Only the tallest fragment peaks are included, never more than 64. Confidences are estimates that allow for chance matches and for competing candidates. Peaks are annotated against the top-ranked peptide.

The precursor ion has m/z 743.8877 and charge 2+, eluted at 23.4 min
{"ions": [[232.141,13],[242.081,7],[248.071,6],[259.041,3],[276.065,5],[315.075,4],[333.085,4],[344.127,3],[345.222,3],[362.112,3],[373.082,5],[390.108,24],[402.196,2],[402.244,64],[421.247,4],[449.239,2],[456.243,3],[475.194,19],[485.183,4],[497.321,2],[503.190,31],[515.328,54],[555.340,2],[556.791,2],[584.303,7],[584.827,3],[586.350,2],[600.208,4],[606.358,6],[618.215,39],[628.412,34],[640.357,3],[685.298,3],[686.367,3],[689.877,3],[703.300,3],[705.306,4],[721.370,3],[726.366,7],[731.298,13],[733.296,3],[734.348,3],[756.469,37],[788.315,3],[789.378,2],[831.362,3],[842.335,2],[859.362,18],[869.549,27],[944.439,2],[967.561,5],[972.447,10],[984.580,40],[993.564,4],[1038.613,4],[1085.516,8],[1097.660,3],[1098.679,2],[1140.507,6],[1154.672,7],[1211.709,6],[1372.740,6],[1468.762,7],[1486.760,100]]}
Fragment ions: y(2)+ +GR (232.141), y(3)+ +I (345.222), y(4)+ +G (402.244), y(5)+ +L (515.328), y(6)+ +I (628.412), y(7)+ +Q (756.469), y(8)+ +L (869.549), y(9)+ +D (984.580), y(10)+ +I (1097.660), y(11)+ +G (1154.672), y(12)+ +G (1211.709), y(12)++ (606.358), y(13)++ +C(cam) (686.367), b(2)+ +DC(cam) (276.065), b(3)+ +G (333.085), b(4)+ +G (390.108), b(5)+ +I (503.190), b(6)+ +D (618.215), b(7)+ +L (731.298), b(8)+ +Q (859.362), b(9)+ +I (972.447), b(10)+ +L (1085.516), y(9)-NH3+ (967.561), b(3)-H2O+ (315.075), b(5)-H2O+ (485.183), b(6)-H2O+ (600.208), b(8)-NH3+ (842.335), a(2)+ (248.071), a(4)+ (362.112), a(5)+ (475.194), a(7)+ (703.300), a(8)+ (831.362), parent+ (1486.760)
Likeliest peptide: DC(cam)GGIDLQILGIGR (confidence 99%)
Modified residues: carbamidomethylation on C2
Calculated mass: 1485.7610 Da
Backbone bonds with an ion: 12 of 13
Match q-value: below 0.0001
Protein: Glucosamine-6-phosphate deaminase (nagB, B2UN29)
Location: 184-197
Species: Akkermansia muciniphila
Neutral mass: 1485.761 Da
Order not shown by the fragments: G13-R14

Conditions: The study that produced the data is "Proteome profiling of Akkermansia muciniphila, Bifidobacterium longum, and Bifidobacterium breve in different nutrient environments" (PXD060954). Sample organism: Akkermansia muciniphila ATCC BAA-835. Proteolysis: trypsin. Acquired on timsTOF Pro.